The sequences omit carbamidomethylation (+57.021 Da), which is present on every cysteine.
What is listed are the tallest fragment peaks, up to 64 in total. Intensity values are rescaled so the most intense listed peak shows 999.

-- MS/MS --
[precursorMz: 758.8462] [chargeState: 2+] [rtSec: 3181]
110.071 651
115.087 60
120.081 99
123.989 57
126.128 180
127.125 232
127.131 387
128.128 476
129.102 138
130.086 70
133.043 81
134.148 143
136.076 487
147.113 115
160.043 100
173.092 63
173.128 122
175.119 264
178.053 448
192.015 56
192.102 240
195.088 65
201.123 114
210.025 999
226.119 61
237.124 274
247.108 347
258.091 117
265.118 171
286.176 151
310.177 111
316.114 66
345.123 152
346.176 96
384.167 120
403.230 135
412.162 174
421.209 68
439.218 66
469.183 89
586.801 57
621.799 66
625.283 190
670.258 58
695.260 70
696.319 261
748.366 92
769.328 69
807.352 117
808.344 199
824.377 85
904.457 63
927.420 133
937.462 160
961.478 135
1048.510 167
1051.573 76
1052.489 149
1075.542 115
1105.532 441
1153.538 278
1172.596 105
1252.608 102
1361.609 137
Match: (pyro)-QYHGSGGVVMDVER, probability 99%
Calculated mass: 1515.6776 Da
Share of listed intensity explained: 30%
Bonds covered: 9 of 13
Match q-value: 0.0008
Order taken from the database: Q1-Y2, V9-D11, V12-E13
Peak assignments: y1 175.12, y3 403.23, y6 748.37, y8 904.46, y9 961.48, y10 1048.51, y11 1105.53, y12^2 621.80, b3 412.16, b4 469.18, b7 670.26, b8 769.33, a2 247.11, a3 384.17, Imm-H 110.07, Imm-Y 136.08

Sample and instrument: Species listed for the study: Acyrthosiphon pisum and Mus musculus. The sample: material: tissue membrane protein fraction (pooled TMT mix of six tissues); tmt channels: kidney, heart, brain, liver, brown adipose tissue, white adipose tissue (2 replicates each), tissue mixture; extract: SDC-ACE enriched de-palmitoylated peptides; method: TMTpro labelling, high pH RP fractionation, Orbitrap Exploris 480, HCD; fraction: high pH fraction 02. The peptides come from proteins digested with trypsin. Note that fragmentation was by HCD.